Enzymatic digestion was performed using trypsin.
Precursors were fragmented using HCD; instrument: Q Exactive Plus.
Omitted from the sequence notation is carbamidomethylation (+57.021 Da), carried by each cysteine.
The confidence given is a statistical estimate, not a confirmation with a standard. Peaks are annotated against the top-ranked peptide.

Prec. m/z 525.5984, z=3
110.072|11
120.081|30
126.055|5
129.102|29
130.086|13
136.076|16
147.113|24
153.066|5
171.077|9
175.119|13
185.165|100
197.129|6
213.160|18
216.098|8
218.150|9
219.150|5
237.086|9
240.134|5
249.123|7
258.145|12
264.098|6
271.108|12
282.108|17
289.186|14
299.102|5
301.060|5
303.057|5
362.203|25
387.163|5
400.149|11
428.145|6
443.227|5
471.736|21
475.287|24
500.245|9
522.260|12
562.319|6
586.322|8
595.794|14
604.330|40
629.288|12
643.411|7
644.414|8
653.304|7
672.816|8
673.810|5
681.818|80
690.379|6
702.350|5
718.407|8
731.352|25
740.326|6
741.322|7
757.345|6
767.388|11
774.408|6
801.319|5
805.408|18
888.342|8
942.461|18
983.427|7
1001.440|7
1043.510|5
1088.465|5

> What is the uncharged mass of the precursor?
Evaluating 3 × (m/z − 1.00728) gives 1573.773 Da.

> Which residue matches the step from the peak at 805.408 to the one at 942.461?
The gap is 137.053, which matches histidine (H), residue mass 137.059.

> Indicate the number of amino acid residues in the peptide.
Peptide length = 14 residues.

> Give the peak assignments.
147.113 is y_1 +K; 362.203 is y_3 +SQ; 475.287 is y_4 +I; 562.319 is y_5 +S; 690.379 is y_6 +Q; 805.408 is y_7 +D; 942.461 is y_8 +H; 471.736 is y_8(2+); 1043.510 is y_9 +T; 522.260 is y_9(2+); 595.794 is y_10(2+) +F; 653.304 is y_11(2+) +D; 681.818 is y_12(2+) +G; 731.352 is y_13(2+) +V; 213.160 is b_2 +LV; 129.102 is y_1-18; 130.086 is y_1-17; 258.145 is y_2-17; 672.816 is y_12-18(2+); 185.165 is a_2; 216.098 is int(QS); 249.123 is int(FT); 110.072 is imm H; 120.081 is imm F

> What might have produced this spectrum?
LVGDFTHDQSISQK (near certain)